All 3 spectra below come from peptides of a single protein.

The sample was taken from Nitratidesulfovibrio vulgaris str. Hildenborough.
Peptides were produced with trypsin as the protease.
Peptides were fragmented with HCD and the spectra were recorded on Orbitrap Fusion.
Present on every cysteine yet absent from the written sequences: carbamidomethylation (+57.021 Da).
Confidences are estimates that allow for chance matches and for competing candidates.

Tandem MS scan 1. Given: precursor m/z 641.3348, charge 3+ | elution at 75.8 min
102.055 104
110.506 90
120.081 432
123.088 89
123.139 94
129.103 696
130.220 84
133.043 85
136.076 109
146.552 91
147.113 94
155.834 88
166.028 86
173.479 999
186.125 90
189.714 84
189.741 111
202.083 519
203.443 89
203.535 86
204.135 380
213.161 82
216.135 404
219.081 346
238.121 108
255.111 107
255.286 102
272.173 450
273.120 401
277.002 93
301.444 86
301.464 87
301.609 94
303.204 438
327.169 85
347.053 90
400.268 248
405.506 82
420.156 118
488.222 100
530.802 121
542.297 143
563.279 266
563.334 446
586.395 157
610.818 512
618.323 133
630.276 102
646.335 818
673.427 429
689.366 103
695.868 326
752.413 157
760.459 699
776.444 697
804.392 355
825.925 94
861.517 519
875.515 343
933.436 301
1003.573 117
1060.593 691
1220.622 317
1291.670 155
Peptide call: SKGPTAFDEQTSSGLLVGK
Assignment confidence: very strong
Assignments:
* 102.055 = Imm-E
* 120.081 = Imm-F
* 129.103 = y1-H2O
* 147.113 = y1
* 186.125 = y2-H2O
* 204.135 = y2
* 216.135 = b2
* 303.204 = y3
* 327.169 = GPTA internal
* 542.297 = b6
* 586.395 = y6
* 673.427 = y7
* 689.366 = b7
* 760.459 = y8
* 804.392 = b8
* 933.436 = b9
Apparently also in the isolation window: SNAM[Oxidation]LVACGGAVNVYKPR (3+), giving b2 202.083, y2 272.173, b3 273.120, y3 400.268, b4 420.156, y4 563.334, y6 776.444, y7 875.515, y9 1003.573, y10 1060.593, y11 1220.622, y12 1291.670

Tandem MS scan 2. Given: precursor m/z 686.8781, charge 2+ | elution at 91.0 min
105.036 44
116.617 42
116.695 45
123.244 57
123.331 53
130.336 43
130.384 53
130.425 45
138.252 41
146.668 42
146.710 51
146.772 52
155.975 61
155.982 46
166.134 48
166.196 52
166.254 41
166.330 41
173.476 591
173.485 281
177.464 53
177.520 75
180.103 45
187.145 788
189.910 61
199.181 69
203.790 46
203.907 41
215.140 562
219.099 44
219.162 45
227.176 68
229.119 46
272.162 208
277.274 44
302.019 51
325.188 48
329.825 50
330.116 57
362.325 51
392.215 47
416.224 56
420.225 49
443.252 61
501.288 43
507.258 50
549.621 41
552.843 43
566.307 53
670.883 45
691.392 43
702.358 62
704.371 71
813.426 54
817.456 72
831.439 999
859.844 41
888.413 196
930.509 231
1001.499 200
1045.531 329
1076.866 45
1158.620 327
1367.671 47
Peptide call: TLLDVPNLSSWK
Assignment confidence: very strong
Assignments:
* 187.145 = a2
* 199.181 = LL-CO internal
* 215.140 = b2
* 227.176 = LL internal
* 229.119 = LD internal
* 325.188 = PNL internal
* 416.224 = y7 2+
* 420.225 = y3
* 443.252 = b4
* 507.258 = y4
* 813.426 = y7-H2O
* 831.439 = y7
* 930.509 = y8
* 1045.531 = y9
* 1158.620 = y10

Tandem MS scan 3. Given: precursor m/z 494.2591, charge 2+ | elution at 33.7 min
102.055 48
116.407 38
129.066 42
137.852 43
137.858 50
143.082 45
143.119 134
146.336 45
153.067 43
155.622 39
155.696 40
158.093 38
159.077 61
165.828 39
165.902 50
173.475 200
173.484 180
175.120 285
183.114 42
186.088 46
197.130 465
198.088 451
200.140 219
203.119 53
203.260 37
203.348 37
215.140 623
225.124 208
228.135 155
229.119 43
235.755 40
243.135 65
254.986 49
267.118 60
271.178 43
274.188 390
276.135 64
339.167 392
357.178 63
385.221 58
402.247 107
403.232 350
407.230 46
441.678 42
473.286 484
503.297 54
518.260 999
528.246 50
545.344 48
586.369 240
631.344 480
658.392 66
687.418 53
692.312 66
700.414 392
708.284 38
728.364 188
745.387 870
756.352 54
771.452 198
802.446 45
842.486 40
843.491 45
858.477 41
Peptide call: ELNIDEVR
Assignment confidence: very strong
Assignments:
* 102.055 = a1
* 158.093 = y1-NH3
* 175.120 = y1
* 200.140 = LN-CO internal
* 215.140 = a2
* 225.124 = b2-H2O
* 228.135 = LN internal
* 229.119 = ID internal
* 243.135 = b2
* 274.188 = y2
* 339.167 = b3-H2O
* 357.178 = b3
* 385.221 = y3-H2O
* 403.232 = y3
* 518.260 = y4
* 631.344 = y5
* 728.364 = y6-NH3
* 745.387 = y6
* 858.477 = y7

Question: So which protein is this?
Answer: Peptidase, U32 family (DVU_3314, Q725W1).

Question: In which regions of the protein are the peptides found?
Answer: ELNIDEVR (145-152), TLLDVPNLSSWK (227-238), SKGPTAFDEQTSSGLLVGK (294-312).

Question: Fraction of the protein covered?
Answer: Coverage: 39 of 658 residues, 6%.